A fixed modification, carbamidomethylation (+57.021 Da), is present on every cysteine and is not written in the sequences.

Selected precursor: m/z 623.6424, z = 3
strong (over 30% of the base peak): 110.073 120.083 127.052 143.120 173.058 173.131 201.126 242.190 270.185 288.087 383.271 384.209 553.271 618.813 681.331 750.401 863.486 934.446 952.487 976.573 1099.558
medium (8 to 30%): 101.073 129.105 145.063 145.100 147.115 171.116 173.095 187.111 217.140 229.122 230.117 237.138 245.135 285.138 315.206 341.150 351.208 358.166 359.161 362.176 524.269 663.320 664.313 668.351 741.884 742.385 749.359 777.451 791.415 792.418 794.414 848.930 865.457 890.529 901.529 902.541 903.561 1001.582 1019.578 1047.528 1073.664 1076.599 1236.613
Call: GDDVFVHFSAIQSDGFK 0.99
Calculated mass: 1867.8741 Da; Precursor mass error: +16.7 ppm; Matched intensity: 38%; Source protein: Cold-shock protein (cspC, A0A1D2KNC0); Position in protein: 23-39; Species: Brochothrix thermosphacta; Precursor neutral mass: 1867.905 Da; Order not fixed by the main ion series: G1-D2, S13-D14, G15-F16
Identified fragments: 147.115 y1, 351.208 y3, 553.271 y5, 681.331 y6, 794.414 y7, 865.457 y8, 952.487 y9, 1099.558 y10, 1236.613 y11, 618.813 y11 2+, 668.351 y12 2+, 741.884 y13 2+, 791.415 y14 2+, 848.930 y15 2+, 173.058 b2, 288.087 b3, 129.105 y1-H2O, 663.320 y6-H2O, 145.063 a2, 362.176 internal DVF, 384.209 internal FVH, 101.073 Q immonium, 110.073 H immonium, 120.083 F immonium, 742.385 y13 2+ isotope

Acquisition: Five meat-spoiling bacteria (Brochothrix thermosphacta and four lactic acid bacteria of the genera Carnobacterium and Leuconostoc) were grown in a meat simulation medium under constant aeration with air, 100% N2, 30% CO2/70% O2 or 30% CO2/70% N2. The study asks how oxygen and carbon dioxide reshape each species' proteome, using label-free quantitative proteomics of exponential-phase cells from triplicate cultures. Sample details: material: bacterial cells; medium: meat simulation medium; time: exponential growth phase. The sample was digested using trypsin. MS instrument: Q Exactive HF-X | fragmentation: HCD.